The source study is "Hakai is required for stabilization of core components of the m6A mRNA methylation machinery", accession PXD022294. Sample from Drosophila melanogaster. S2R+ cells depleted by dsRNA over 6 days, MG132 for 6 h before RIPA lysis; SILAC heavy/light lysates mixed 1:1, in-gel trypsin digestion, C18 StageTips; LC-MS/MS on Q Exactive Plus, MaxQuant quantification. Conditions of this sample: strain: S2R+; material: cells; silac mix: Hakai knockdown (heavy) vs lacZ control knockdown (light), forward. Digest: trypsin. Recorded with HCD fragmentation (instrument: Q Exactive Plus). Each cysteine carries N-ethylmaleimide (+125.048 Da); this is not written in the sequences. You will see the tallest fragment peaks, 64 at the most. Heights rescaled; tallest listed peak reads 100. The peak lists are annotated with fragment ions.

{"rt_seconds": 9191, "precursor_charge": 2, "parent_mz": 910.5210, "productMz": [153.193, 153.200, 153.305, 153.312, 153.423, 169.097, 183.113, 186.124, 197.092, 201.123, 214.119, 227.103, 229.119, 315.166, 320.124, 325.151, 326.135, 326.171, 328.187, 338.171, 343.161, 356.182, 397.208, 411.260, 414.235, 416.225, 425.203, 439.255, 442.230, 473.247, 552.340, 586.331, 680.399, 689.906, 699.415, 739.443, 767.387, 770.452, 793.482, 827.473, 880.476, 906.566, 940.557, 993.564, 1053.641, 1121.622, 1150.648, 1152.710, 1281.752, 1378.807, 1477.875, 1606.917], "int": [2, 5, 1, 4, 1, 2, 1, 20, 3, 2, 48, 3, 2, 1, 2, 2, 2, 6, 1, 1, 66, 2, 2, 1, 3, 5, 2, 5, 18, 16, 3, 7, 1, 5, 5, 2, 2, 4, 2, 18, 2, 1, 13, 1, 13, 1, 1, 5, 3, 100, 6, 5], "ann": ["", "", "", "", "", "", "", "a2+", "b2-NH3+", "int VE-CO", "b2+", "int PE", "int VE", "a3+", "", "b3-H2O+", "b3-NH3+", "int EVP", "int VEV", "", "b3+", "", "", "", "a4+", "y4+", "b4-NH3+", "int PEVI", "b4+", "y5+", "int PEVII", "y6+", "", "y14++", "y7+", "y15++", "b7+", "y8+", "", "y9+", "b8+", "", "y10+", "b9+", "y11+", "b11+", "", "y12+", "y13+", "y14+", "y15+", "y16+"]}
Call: NVEVPEVIIGAILGPSGR
ID confidence: high
Modifications: none; Mass error: +3.9 ppm; Intensity explained: 93%; Cleavages seen: 13 of 17; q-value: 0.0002; Neutral mass: 1819.027 Da